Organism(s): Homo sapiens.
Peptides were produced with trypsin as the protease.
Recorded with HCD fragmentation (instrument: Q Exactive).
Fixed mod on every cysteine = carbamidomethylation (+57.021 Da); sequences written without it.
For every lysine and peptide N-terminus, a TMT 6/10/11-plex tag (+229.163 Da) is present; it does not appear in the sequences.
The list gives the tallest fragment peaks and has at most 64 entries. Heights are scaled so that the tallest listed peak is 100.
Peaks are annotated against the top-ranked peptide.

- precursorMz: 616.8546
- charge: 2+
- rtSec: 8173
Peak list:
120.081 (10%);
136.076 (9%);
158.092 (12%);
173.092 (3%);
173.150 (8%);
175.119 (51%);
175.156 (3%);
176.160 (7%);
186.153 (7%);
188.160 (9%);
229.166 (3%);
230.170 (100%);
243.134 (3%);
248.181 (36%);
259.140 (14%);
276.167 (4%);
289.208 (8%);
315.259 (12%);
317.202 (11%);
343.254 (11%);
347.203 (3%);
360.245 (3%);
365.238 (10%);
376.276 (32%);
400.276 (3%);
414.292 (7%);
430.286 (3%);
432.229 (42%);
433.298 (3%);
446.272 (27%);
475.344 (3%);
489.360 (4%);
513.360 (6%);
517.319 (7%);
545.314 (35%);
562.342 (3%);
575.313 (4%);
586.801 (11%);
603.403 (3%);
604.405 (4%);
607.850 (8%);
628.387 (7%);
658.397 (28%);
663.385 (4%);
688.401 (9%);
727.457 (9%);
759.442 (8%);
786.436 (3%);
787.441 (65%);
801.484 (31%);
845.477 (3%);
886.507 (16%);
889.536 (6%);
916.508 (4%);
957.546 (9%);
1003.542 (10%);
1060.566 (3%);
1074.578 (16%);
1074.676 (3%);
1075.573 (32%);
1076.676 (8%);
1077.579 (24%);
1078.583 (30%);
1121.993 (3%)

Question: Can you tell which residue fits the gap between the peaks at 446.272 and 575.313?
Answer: The peaks are 129.041 apart, matching glutamate (E) with residue mass 129.043.

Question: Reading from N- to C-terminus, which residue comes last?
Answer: Residue: arginine (R).

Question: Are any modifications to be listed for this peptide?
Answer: No, nothing to report.

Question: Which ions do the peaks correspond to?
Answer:
y1: 175.119
y2: 276.167
y3: 347.203
y4: 446.272
y5: 575.313
y6: 688.401
y7: 801.484
y8: 916.508
b1: 317.202
b2: 432.229
b3: 545.314
b4: 658.397
b5: 787.441
b6: 886.507
b7: 957.546
y1-NH3: 158.092
y2-NH3: 259.140
a1: 289.208
a3: 517.319
a5: 759.442
precursor-H2O^2: 607.850
int(AT): 173.092
int(IE): 243.134
whole tag: 230.170

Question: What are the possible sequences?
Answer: SDLIEVATR 99%

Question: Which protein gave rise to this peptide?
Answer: Tyrosine-protein kinase BAZ1B (BAZ1B, Q9UIG0), residues 1057 to 1065.